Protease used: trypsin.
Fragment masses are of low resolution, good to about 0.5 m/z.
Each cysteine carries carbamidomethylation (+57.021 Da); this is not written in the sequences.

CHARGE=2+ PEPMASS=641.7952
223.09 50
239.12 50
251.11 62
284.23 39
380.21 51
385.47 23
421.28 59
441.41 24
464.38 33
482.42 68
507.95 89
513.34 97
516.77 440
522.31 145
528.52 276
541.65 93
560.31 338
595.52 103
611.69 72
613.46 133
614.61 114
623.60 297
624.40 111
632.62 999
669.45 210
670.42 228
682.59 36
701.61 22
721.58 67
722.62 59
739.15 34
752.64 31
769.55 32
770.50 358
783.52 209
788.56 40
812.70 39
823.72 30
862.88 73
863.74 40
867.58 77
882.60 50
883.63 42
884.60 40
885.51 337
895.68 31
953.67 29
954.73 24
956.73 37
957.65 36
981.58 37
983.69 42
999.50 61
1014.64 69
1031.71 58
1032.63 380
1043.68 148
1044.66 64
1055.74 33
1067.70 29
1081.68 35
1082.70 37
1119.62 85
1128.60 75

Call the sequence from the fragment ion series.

Precursor neutral mass is 1281.576 Da (m/z 641.7952, charge state 2+).

y series, C-terminal residue first, counted from water plus a proton (19.018):
y2 284.23: +265.21 = a gap (could be H + K/Q, in either order)
y3 421.28: +137.05 = H
y4 522.31: +101.03 = T
y5 669.45: +147.14 = F
y6 770.50: +101.05 = T
y7 885.51: +115.01 = D
y8 1032.63: +147.12 = F
y9 1119.62: +86.99 = S
Beyond the last y ion, up to the whole peptide (MH+): 162.96 = Y

b fragments, read from the N-terminus, starting with one proton (1.007):
b2 251.11: +250.10 = a gap (could be H + L/I, or S + Y, in either order)
b4 513.34: +262.23 = a gap (could be D + F, or D + M(+15.99), or M + M, or V + Y, in either order)
b? 999.50: +486.16 = a gap that this step does not resolve
b? 1128.60: +129.10 = E
Between the last b ion and the whole peptide (MH+ - H2O): 135.97 = a gap that this step does not resolve

These singly charged ions give only part of the sequence: YSFDTFTHE(135.97 Da).

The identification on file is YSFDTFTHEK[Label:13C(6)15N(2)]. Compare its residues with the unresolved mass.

K[Label:13C(6)15N(2)] accounts for the 135.97 gap (calc. 136.109).
Whole peptide: calculated 1281.576 Da, measured 1281.576.

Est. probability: 0.99
Fragment annotation:
m/z 284.23: y2
m/z 421.28: y3
m/z 522.31: y4
m/z 669.45: y5
m/z 770.50: y6
m/z 885.51: y7
m/z 1032.63: y8
m/z 516.77: y8++
m/z 1119.62: y9
m/z 560.31: y9++
m/z 251.11: b2
m/z 513.34: b4
m/z 999.50: b8
m/z 1128.60: b9
m/z 867.58: y7-H2O
m/z 1014.64: y8-H2O
m/z 507.95: y8-H2O++
m/z 380.21: b3-H2O
m/z 981.58: b8-H2O
m/z 632.62: p-H2O++